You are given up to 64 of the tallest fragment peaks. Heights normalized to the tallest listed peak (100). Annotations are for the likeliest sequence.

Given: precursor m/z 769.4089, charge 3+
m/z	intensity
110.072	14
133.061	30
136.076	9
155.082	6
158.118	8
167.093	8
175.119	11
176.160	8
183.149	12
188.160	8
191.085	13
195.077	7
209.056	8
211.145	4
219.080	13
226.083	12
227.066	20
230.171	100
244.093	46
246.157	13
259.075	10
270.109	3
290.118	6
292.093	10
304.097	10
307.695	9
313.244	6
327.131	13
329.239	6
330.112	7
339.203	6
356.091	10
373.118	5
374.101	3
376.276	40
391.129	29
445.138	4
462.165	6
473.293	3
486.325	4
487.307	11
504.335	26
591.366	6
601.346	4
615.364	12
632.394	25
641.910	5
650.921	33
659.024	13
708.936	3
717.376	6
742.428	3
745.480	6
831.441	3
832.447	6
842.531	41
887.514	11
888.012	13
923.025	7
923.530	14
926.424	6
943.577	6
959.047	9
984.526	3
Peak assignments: 183.149 int(PL-CO), 191.085 int(M[+15.9949]A-CO), 211.145 int(PL), 219.080 int(M[+15.9949]A), 226.083 b(2)-H2O, 227.066 b(2)-NH3, 230.171 tag ion, 244.093 b(2), 290.118 int(M[+15.9949]AA), 327.131 b(3)-CH4SO, 339.203 int(PLQ), 373.118 b(3)-H2O, 374.101 b(3)-NH3, 376.276 y(1), 391.129 b(3), 445.138 b(4)-NH3, 462.165 b(4), 473.293 int(DK[+229.1629]), 486.325 y(2)-H2O, 487.307 y(2)-NH3, 504.335 y(2), 615.364 y(3)-NH3, 632.394 y(3), 641.910 y(7)-H2O(2+), 650.921 y(7)(2+), 745.480 y(4), 842.531 y(5), 887.514 y(11)(2+), 888.012 y(11)(2+) isotope, 923.025 y(12)(2+), 923.530 y(12)(2+) isotope, 943.577 y(6)
Proposed sequence: DQM[+15.9949]AATEQDK[+229.1629]TPLQQK[+229.1629]
ID confidence: 0.99
Alternatives: none close
Modifications: oxidation on M3, a TMT 6/10/11-plex tag on K10 and a TMT 6/10/11-plex tag on K16; Chemical formula: C91[13C]8H166N24[15N]2O34S; Calculated monoisotopic mass: 2305.1990 Da; Precursor error: +2.6 ppm; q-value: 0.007; Taxon: Mus musculus; Precursor neutral mass: 2305.205 Da; Order taken from the database: D1-Q2, T6-D9

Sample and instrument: Species of origin: Mus musculus. Conditions of this sample: strain: C57BL/6 background; material: tibialis anterior muscle; health: mixed: healthy and Duchenne muscular dystrophy models; time: 80 weeks of age; multiplexed genotypes: wild type, mdx, mdx52 (3 mice each); fraction: IEF fraction 45. Digestion protease: trypsin. How were the spectra acquired? On Q Exactive, using HCD.